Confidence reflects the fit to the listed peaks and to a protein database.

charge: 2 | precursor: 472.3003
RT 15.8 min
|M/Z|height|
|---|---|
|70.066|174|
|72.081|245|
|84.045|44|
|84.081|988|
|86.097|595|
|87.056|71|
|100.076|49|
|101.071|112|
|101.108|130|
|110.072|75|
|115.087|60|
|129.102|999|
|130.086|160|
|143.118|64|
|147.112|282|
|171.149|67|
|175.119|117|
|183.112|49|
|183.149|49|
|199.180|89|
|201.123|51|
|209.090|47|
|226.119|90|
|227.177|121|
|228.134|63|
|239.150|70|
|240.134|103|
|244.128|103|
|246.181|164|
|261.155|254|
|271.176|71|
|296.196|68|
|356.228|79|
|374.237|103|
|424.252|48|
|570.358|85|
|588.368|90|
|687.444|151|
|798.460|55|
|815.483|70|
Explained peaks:
* 72.081 = imm. V
* 84.045 = imm. Q-NH3
* 84.081 = imm. K-NH3
* 86.097 = imm. L/I
* 87.056 = imm. N
* 101.071 = imm. Q
* 101.108 = a1
* 129.102 = y1-H2O
* 130.086 = y1-NH3
* 147.112 = y1
* 183.112 = VT-H2O internal
* 199.180 = II-CO internal
* 201.123 = VT internal
* 227.177 = II internal
* 228.134 = QV internal
* 239.150 = b2-H2O
* 240.134 = b2-NH3
* 244.128 = y2-NH3
* 261.155 = y2
* 356.228 = b3
* 374.237 = y3
* 570.358 = b5
* 588.368 = y5
* 687.444 = y6
* 798.460 = y7-NH3
* 815.483 = y7
Peptide call: KQVTIINK
Probability: 0.99
Modified residues: none
Elemental formula: C42H78N12O12
Calculated mass: 942.5862 Da
Error: -0.2 ppm
Cleavages seen: 6 of 7
Protein: Phosphocarrier protein HPr (HMP0721_2001, E6MJ16)
Residues: 4-11
Organism: Pseudoramibacter alactolyticus
Observed mass: 942.586 Da
Residues whose order the peaks leave open: T4-I5

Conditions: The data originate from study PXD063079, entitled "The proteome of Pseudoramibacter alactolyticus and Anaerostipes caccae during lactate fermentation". The study's record names Anaerostipes caccae and Pseudoramibacter alactolyticus. Mid-exponential cell pellets lysed by bead beating in deoxycholate/B-PER, TCA precipitation, reduction/alkylation, trypsin digestion, C18 tip cleanup; label-free nanoLC-MS/MS on Q Exactive, C18, positive mode, Top10 DDA. The sample: material: cells; time: mid-exponential phase. The protease here was trypsin. MS2 spectra: HCD, acquired on Q Exactive.